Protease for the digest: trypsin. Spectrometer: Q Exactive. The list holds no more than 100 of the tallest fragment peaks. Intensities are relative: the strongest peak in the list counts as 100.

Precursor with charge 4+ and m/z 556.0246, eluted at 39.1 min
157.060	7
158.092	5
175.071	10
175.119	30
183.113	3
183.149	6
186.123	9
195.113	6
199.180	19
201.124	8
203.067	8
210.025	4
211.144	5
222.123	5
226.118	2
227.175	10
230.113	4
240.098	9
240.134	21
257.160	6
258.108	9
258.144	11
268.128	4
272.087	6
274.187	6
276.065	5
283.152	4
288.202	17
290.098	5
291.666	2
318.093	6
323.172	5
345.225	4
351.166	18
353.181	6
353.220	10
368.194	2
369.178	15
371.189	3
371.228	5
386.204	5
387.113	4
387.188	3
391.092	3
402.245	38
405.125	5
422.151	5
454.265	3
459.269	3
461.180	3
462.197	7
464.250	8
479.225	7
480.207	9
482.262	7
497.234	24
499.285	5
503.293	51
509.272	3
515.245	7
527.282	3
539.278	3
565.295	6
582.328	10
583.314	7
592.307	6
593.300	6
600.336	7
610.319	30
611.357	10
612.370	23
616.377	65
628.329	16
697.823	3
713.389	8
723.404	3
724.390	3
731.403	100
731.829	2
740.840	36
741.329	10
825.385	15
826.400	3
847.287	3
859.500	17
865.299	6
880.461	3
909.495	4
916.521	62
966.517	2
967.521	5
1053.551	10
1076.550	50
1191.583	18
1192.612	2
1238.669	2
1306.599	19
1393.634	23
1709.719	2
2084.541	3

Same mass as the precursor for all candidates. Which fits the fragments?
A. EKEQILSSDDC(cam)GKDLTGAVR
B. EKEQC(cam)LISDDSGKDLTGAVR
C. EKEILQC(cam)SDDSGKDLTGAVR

It's A: EKEQILSSDDC(cam)GKDLTGAVR.

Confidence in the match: firm
Peak annotations:
* 157.060 = int. SS-H2O
* 158.092 = y1-NH3
* 175.071 = int. SS
* 175.119 = y1
* 183.113 = int. LS-H2O
* 186.123 = int. GK
* 199.180 = int. IL-CO
* 201.124 = int. LS
* 203.067 = int. SD
* 227.175 = int. IL
* 230.113 = int. TGA
* 240.098 = int. EQ-H2O
* 240.134 = b2-H2O
* 257.160 = y2-NH3
* 258.108 = int. EQ
* 258.144 = b2
* 272.087 = int. SSD-H2O
* 274.187 = y2
* 276.065 = int. DC(cam)
* 290.098 = int. SSD
* 318.093 = int. SDD
* 345.225 = y3
* 353.181 = int. EQI-H2O
* 368.194 = int. KEQ-H2O
* 369.178 = b3-H2O
* 371.189 = int. EQI
* 386.204 = int. KEQ
* 387.188 = b3
* 391.092 = int. DDC(cam)
* 402.245 = y4
* 405.125 = int. SSDD
* 461.180 = int. DC(cam)GK
* 497.234 = b4-H2O
* 499.285 = int. KEQI
* 503.293 = y5
* 515.245 = b4
* 600.336 = a5
* 610.319 = b5-H2O
* 616.377 = y6
* 628.329 = b5
* 713.389 = y7-H2O
* 723.404 = b6-H2O
* 724.390 = b6-NH3
* 731.403 = y7
* 731.829 = y14-H2O++
* 740.840 = y14++
* 859.500 = y8
* 916.521 = y9
* 1076.550 = y10
* 1191.583 = y11
* 1306.599 = y12
* 1393.634 = y13